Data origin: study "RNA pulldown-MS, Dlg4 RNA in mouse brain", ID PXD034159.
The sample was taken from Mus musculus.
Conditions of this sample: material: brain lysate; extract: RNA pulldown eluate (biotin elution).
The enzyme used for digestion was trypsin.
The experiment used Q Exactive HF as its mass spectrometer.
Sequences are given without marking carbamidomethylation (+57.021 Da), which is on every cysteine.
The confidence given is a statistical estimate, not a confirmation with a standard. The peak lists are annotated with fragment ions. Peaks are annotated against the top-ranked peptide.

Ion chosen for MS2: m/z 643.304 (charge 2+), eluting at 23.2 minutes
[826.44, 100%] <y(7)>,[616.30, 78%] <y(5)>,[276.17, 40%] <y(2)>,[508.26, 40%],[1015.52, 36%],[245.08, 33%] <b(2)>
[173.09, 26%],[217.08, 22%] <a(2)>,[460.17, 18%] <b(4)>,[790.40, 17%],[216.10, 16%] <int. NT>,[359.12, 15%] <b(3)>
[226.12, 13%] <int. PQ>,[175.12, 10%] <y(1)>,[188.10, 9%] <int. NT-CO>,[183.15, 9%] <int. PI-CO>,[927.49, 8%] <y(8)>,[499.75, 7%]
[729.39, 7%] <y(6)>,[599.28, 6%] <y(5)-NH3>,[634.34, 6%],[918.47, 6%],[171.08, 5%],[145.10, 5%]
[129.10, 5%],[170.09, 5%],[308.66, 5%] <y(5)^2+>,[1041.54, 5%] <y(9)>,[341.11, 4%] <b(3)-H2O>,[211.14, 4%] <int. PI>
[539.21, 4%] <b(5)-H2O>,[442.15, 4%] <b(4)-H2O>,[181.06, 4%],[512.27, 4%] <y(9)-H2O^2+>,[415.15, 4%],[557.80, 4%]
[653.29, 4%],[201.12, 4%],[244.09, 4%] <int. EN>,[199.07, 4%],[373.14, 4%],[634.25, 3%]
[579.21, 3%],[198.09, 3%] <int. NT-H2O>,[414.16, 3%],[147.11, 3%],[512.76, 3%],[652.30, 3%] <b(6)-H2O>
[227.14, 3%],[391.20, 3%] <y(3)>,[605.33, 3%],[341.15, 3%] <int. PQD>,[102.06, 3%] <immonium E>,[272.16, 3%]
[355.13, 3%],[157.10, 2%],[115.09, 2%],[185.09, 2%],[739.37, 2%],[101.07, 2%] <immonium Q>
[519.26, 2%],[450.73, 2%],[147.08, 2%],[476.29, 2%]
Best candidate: DENTPIPQDTR [very high]
Modifications: none; Monoisotopic mass: 1284.5946 Da; Bonds covered: 8 of 10; From protein: DIS3-like exonuclease 2 (Dis3l2, Q8CI75); Location: 210-220; Order not fixed by the main ion series: D1-E2, P7-Q8
Probable co-eluting peptide: TAVPQGQETLSR (2+, m/z 643.84): b(2) 173.09, y(4) 476.29, y(7) 790.40, y(8) 918.47, y(9) 1015.52